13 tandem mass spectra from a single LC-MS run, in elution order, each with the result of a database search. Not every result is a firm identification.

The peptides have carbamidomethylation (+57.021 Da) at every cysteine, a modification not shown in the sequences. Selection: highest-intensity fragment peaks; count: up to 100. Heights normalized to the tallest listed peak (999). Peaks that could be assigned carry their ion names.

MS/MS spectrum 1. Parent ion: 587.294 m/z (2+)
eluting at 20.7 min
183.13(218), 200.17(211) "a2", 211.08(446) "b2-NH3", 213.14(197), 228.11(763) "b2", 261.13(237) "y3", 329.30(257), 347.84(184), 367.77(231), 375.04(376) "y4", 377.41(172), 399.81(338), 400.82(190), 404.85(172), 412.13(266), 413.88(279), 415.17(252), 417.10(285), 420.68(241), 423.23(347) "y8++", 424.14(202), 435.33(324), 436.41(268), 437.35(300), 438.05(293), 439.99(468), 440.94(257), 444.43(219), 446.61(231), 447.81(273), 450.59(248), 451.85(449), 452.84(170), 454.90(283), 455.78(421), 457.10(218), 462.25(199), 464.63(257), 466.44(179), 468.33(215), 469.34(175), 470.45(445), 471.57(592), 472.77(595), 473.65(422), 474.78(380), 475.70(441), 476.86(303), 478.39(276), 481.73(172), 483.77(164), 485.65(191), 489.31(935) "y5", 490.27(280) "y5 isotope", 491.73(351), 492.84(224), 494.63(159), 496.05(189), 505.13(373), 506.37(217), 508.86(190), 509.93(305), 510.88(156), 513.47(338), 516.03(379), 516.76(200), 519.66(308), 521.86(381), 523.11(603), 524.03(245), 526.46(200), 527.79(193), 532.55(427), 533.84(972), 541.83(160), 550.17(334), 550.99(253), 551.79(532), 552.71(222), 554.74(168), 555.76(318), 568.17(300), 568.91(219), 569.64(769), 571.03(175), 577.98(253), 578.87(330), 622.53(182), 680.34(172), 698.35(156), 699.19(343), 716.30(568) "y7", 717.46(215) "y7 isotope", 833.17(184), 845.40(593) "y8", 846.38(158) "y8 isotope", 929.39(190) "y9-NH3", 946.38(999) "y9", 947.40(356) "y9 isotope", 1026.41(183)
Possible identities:
1) LNTEQVNNGGK - speculative

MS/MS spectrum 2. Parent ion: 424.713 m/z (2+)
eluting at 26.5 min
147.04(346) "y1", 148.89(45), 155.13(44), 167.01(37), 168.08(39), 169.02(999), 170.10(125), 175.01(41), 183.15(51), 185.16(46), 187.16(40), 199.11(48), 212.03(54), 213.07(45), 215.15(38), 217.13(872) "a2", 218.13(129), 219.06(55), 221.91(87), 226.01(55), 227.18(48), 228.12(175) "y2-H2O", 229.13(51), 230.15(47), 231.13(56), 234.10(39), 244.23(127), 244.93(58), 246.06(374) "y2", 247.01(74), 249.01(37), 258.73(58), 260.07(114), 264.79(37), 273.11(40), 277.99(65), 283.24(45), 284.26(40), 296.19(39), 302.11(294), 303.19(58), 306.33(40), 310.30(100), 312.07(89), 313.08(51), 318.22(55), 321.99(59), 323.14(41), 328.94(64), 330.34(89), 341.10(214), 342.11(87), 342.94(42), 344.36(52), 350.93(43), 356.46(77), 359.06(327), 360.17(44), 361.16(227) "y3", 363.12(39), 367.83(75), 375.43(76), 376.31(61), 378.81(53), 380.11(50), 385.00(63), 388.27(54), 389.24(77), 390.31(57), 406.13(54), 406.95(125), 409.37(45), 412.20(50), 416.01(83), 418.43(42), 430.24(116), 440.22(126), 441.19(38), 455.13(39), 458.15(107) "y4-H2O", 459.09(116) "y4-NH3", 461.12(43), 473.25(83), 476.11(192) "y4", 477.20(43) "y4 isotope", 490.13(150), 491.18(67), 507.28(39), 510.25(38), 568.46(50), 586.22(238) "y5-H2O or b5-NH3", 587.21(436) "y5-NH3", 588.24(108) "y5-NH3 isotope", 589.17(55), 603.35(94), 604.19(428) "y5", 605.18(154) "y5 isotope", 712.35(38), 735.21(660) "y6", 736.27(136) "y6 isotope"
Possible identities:
1) LMQDDVK - good
Share of listed intensity explained: 41%

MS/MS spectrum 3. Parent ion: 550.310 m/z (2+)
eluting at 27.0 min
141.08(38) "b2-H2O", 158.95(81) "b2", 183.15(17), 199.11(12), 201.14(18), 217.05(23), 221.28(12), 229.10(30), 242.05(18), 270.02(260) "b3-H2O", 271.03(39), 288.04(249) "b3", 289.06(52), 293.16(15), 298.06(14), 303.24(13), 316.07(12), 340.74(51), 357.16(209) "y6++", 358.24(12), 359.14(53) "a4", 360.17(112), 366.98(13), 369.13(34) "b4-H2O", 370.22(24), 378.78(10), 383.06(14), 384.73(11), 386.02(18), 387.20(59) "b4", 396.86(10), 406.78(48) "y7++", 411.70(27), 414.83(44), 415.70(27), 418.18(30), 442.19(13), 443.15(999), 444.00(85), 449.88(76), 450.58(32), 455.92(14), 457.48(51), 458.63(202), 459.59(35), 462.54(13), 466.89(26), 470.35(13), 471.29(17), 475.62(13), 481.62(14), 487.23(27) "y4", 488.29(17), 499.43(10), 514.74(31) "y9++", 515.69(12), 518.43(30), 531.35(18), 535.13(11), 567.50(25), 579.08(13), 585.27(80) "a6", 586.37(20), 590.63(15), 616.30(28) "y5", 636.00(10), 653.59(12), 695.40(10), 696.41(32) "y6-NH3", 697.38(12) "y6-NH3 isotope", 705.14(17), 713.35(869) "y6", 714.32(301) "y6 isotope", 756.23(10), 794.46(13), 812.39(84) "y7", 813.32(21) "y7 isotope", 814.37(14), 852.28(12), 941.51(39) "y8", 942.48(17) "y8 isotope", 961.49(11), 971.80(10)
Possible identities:
1) ASEVPEAIRK - firm
Share of listed intensity explained: 50%

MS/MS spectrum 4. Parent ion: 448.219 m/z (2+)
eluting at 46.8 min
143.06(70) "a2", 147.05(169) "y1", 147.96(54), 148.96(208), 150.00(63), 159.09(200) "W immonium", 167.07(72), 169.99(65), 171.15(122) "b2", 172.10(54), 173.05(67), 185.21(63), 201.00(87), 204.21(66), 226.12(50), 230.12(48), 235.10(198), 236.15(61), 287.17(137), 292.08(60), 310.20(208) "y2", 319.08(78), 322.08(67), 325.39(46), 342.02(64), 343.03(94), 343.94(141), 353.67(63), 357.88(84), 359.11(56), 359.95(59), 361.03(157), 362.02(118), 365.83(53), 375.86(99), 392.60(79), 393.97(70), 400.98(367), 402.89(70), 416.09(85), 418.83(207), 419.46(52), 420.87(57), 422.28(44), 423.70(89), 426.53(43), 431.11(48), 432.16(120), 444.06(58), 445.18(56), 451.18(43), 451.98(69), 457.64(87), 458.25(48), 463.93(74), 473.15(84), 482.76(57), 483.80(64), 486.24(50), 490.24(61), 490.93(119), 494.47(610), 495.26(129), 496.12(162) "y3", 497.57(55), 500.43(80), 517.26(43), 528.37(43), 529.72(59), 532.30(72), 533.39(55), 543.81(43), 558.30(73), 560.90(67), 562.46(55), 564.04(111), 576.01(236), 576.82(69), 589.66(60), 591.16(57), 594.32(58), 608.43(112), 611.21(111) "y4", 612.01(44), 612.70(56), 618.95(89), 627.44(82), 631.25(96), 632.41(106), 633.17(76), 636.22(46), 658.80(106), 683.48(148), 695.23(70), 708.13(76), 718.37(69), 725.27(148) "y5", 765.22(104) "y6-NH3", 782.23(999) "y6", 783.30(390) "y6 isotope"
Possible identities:
1) LGNDWYK - good
Share of listed intensity explained: 25%

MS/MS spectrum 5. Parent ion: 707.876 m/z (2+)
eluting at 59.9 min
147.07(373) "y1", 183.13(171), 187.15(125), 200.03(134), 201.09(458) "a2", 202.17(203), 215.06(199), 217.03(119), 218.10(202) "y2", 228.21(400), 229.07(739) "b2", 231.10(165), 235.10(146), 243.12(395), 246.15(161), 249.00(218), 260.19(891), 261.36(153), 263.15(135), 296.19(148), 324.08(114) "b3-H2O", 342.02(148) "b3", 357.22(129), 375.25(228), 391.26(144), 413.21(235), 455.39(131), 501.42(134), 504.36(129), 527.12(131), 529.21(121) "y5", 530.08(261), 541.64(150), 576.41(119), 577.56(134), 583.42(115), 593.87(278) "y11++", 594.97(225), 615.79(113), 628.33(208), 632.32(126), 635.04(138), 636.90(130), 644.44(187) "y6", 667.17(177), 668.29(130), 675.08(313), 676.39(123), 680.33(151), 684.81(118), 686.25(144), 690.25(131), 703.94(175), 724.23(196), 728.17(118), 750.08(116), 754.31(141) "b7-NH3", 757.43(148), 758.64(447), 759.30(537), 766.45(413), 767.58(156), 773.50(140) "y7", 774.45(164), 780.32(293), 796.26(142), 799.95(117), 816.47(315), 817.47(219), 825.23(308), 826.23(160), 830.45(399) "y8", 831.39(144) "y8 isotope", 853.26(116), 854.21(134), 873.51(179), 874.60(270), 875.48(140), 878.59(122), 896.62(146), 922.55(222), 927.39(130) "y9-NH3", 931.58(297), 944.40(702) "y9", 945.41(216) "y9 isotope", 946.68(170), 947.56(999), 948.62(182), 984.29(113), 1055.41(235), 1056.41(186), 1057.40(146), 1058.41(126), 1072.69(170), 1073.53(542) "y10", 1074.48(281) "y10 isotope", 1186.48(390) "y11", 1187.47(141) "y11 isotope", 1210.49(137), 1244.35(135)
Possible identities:
1) EVIENGEDLVVAK - firm
Share of listed intensity explained: 26%

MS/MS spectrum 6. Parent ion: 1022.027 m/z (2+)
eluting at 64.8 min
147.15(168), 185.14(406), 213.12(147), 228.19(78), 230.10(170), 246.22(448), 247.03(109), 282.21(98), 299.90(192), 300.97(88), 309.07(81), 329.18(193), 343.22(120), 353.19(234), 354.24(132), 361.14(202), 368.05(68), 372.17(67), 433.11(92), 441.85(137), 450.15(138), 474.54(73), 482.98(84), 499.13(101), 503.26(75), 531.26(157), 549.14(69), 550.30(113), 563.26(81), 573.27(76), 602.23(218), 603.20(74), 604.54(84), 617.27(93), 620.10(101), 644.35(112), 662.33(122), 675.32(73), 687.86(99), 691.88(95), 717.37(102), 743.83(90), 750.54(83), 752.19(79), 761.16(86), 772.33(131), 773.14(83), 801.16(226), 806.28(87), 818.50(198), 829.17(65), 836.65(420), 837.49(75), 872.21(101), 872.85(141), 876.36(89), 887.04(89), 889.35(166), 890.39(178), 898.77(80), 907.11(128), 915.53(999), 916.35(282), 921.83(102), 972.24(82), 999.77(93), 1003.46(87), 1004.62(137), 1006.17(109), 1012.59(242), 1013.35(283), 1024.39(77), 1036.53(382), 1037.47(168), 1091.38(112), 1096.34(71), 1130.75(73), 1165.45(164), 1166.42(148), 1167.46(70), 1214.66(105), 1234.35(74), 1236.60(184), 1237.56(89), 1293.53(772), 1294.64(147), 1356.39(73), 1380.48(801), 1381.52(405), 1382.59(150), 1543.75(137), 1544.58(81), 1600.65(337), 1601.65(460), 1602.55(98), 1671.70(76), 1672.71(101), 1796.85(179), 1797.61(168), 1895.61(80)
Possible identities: no peptide assigned

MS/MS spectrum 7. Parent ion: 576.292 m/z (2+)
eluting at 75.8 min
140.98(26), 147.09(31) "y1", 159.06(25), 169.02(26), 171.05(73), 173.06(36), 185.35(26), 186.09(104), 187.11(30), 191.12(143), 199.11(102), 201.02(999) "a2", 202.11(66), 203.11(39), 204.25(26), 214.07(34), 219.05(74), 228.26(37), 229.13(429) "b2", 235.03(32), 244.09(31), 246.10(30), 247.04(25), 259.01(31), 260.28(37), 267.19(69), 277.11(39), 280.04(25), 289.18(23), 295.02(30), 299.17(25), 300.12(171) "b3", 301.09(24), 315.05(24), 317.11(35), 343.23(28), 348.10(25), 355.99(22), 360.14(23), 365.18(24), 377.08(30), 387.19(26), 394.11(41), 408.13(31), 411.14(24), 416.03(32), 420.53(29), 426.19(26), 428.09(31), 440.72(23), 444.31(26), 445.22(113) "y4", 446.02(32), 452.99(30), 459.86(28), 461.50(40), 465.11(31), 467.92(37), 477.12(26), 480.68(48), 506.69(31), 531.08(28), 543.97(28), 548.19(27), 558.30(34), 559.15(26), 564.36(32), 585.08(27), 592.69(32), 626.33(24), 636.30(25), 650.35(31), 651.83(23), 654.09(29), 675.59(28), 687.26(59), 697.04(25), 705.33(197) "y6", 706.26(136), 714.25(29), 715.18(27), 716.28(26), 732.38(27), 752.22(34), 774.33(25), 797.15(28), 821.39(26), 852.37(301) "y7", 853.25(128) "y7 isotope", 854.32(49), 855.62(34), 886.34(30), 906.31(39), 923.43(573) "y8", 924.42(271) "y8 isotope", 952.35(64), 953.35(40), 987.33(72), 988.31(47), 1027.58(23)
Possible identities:
1) DIAFEMGQLK - good
Share of listed intensity explained: 49%

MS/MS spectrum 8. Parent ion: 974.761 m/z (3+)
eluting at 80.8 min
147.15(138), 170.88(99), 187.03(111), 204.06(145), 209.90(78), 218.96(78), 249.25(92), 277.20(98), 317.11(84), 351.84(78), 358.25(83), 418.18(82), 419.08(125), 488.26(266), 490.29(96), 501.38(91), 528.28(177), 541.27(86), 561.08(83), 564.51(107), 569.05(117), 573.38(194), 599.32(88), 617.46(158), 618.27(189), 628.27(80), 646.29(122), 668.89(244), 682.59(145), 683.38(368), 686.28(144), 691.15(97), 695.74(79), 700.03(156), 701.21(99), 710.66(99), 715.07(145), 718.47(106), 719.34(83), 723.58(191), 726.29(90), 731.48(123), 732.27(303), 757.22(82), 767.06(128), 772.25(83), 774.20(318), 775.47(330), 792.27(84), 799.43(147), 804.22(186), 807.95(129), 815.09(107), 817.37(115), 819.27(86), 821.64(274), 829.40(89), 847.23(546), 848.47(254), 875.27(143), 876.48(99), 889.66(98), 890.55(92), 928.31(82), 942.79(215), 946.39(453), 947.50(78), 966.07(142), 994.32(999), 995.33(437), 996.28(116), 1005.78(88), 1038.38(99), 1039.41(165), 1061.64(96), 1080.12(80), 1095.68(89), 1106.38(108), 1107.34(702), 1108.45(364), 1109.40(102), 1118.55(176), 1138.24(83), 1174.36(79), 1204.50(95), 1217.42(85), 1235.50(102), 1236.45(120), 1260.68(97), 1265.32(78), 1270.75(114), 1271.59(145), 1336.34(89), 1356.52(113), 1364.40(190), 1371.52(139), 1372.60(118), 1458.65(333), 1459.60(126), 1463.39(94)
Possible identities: none found

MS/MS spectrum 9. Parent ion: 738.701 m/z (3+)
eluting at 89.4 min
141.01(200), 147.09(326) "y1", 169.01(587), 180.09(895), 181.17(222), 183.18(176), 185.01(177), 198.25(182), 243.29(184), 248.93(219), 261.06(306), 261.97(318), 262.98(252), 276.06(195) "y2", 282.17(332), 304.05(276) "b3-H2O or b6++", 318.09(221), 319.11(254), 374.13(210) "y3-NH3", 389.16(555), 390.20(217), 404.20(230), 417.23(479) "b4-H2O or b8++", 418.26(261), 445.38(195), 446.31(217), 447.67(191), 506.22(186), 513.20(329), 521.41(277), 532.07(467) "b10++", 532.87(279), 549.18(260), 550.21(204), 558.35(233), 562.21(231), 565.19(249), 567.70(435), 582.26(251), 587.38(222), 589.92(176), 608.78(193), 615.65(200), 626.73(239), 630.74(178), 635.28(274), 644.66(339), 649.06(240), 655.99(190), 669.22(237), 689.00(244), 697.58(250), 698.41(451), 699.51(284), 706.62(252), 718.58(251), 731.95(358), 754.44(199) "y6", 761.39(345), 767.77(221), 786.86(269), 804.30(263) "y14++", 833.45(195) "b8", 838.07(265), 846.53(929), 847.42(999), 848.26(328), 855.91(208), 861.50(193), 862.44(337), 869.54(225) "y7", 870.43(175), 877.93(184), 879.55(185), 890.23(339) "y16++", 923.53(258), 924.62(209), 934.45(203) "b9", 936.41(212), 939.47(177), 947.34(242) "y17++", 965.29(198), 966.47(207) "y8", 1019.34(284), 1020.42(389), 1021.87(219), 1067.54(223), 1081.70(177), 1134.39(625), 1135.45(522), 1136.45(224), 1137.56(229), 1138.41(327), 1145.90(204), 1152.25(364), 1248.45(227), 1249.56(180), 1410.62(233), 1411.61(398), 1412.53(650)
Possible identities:
1) YGTIDGIITKVSPDAYEDEK - fair

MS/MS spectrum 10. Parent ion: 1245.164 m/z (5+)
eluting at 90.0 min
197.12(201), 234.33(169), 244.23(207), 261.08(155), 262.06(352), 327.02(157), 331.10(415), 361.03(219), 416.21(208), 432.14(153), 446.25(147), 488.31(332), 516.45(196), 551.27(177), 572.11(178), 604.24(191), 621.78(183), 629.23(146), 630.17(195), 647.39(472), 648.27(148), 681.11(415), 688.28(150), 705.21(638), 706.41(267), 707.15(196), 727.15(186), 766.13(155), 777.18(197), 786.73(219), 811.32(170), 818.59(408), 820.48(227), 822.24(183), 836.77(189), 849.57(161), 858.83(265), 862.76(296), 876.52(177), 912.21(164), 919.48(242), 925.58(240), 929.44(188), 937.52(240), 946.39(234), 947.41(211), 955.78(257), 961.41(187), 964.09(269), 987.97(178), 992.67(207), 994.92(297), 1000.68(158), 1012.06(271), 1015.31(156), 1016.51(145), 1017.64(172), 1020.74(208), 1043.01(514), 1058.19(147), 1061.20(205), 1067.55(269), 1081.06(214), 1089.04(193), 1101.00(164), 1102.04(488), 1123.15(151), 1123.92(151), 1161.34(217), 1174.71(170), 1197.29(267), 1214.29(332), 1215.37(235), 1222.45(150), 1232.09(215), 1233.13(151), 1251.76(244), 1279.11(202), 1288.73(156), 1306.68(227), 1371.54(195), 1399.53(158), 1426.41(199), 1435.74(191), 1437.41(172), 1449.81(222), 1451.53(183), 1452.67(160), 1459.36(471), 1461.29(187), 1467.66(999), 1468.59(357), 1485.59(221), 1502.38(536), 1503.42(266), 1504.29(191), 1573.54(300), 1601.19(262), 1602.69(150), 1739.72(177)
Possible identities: no confident match

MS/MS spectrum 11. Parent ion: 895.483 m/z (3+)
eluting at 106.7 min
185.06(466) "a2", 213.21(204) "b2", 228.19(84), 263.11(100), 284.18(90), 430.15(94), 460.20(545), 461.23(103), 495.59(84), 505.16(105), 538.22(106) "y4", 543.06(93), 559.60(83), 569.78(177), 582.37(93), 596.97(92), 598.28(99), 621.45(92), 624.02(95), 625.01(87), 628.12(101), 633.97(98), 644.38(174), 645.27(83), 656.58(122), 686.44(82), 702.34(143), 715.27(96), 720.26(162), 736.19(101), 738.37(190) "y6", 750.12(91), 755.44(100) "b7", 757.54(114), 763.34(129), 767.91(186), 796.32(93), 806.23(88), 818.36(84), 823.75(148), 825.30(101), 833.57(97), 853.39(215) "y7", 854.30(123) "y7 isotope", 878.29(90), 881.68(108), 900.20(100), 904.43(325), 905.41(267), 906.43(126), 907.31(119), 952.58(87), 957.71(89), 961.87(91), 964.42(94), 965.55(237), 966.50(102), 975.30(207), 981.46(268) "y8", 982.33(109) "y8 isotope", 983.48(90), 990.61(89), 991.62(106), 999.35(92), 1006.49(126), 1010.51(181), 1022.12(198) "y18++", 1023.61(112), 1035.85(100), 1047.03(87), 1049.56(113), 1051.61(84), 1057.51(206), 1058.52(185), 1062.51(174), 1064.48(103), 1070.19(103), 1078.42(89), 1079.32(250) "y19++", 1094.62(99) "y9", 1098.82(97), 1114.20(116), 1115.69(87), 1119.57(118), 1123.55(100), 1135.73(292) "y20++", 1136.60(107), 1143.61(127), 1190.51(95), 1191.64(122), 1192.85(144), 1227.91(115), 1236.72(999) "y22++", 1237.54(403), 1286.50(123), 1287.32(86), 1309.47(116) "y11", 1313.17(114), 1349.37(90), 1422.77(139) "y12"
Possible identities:
1) IVSDLNIAADHILSQIQDSLSLYR - firm
Share of listed intensity explained: 27%

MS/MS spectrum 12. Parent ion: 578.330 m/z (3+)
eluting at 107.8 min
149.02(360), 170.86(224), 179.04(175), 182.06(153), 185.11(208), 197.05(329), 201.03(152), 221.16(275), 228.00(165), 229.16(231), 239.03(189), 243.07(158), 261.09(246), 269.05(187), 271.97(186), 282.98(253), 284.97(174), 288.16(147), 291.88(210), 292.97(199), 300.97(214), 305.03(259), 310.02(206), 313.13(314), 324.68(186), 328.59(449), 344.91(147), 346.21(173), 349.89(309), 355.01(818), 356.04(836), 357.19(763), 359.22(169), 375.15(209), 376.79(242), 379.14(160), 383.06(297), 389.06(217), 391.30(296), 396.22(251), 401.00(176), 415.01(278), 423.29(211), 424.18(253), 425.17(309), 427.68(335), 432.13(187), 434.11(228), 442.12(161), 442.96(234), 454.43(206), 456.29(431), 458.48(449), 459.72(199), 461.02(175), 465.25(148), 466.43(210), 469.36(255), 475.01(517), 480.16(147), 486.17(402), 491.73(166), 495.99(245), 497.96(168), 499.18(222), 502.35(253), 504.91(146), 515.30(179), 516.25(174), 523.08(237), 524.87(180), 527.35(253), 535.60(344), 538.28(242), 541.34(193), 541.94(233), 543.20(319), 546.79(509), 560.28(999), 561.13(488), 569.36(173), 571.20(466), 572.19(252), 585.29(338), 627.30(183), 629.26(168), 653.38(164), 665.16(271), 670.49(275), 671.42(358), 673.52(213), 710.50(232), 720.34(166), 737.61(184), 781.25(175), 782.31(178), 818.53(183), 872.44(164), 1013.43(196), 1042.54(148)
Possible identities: unassigned

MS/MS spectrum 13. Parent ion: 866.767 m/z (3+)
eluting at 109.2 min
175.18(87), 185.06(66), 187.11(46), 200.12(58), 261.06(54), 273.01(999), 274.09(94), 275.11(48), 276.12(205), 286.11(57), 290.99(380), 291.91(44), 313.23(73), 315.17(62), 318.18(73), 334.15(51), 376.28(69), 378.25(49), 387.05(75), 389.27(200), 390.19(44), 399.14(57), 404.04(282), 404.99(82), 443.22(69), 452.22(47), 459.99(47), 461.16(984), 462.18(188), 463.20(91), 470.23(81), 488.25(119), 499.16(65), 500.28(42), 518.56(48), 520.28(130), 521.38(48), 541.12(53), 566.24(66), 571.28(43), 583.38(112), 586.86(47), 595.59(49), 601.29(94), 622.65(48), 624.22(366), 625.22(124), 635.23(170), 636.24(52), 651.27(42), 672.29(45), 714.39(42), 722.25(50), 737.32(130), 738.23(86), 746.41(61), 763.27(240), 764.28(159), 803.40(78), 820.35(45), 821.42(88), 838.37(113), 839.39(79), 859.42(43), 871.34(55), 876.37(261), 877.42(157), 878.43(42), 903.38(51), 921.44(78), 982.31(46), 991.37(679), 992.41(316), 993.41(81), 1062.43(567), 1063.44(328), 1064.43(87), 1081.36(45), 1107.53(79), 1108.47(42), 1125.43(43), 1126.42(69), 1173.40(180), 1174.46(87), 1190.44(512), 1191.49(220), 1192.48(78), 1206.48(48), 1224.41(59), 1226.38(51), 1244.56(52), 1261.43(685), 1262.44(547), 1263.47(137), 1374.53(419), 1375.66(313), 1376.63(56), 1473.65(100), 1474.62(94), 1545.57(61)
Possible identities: not identified

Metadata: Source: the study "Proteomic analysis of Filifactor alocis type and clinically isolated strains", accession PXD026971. The sample derives from Filifactor alocis. Conditions of this sample: material: cells; medium: fastidious anaerobe agar; time: 3 days; extract: tryptic digest (PreOmics iST). Digestion enzyme: trypsin. Recorded with HCD fragmentation (instrument: Orbitrap Fusion). The fragment scans are low resolution (about ±0.5 m/z).